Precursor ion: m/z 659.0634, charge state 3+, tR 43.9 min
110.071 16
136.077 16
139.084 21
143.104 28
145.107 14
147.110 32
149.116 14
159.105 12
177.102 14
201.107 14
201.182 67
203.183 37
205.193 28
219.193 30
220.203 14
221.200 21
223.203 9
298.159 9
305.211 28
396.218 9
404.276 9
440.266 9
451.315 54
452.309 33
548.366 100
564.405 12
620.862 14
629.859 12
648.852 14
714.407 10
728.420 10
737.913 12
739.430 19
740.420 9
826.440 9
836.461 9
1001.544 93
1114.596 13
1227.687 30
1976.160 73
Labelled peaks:
* 451.315 = y1 +K(+304.21)
* 548.366 = y2 +P
* 1001.544 = b3 +(+304.21)-K(+304.21)C(+45.99)D
* 1114.596 = b4 +L
* 1227.687 = b5 +I
* 714.407 = b7^2 +SI
* 648.852 = b6-H2O^2
* 305.211 = whole tag
Peptide candidates:
  (+304.21)-K(+304.21)C(+45.99)DLISIPK(+304.21) (prob. 90%)
Formula: C67[13C]21H155N20[15N]3O22S2; Theoretical neutral mass: 1974.1774 Da; Error: -4.6 ppm; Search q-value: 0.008; Taxon: Homo sapiens

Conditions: Organism(s): Homo sapiens. Recorded for this sample: strain: Calu-3; material: cells. Enzyme: trypsin. Mass spectrometer: TripleTOF 5600.